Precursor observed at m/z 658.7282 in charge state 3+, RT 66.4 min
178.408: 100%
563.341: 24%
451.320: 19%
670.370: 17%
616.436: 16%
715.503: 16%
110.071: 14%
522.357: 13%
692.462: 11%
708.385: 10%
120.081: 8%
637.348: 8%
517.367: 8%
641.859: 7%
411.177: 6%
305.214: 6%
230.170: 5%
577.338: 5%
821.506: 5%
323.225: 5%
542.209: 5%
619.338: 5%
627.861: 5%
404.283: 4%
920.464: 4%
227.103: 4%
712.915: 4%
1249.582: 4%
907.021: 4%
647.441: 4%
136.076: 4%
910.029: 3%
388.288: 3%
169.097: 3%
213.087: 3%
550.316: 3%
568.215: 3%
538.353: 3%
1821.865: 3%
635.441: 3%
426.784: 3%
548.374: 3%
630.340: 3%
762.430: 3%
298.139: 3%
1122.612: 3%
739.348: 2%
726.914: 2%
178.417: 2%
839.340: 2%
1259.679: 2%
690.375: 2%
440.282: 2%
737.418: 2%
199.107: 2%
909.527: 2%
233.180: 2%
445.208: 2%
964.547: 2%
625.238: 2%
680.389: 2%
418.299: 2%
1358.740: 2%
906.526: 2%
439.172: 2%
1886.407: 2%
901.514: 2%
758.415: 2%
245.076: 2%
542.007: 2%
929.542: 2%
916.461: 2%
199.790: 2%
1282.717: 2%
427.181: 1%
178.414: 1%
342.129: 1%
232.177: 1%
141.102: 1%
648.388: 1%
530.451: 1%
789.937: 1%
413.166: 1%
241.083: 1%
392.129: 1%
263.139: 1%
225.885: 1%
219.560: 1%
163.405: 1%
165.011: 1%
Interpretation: (tmtpro)-VLVVHD(-h2o)GFEGLAK(tmtpro) (85%); or none of these (15%)
Modified residues: a TMTpro tag on the N-terminus, dehydration on D6 and a TMTpro tag on K13 | Chemical formula: C80[13C]14H150N18[15N]4O23 | Theoretical neutral mass: 1973.1595 Da | Bonds covered: 10 of 12 | From protein: ATP-dependent 6-phosphofructokinase, muscle type (PFKM, P08237) | Residues: 433-445 | Species: Homo sapiens | Residues whose order the peaks leave open: D6-F8
Matched peaks:
m/z 451.32: y1
m/z 522.36: y2
m/z 635.44: y3
m/z 692.46: y4
m/z 821.51: y5
m/z 1122.61: y8
m/z 1259.68: y9
m/z 630.34: y9^2
m/z 1358.74: y10
m/z 404.28: b1
m/z 517.37: b2
m/z 616.44: b3
m/z 715.50: b4
m/z 426.78: b5^2
m/z 577.34: b8^2
m/z 1282.72: b9
m/z 641.86: b9^2
m/z 670.37: b10^2
m/z 726.91: b11^2
m/z 762.43: b12^2
m/z 439.17: int(HD(-h2o)GF)
m/z 110.07: Imm-H
m/z 120.08: Imm-F
m/z 305.21: cleaved tag

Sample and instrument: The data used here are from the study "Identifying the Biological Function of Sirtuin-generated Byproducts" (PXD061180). The biological source of the sample is Homo sapiens. Recorded for this sample: strain: HCT116; material: cell lysate; extract: soluble fraction after 48-58 °C heat gradient; multiplexed treatments: water control, O-acetyl-ADP-ribose, ADP-ribose, nicotinamide, NAD, AMP (1 mM each). Protease used: trypsin. The spectra come from Orbitrap Fusion Lumos, and fragmentation was by HCD.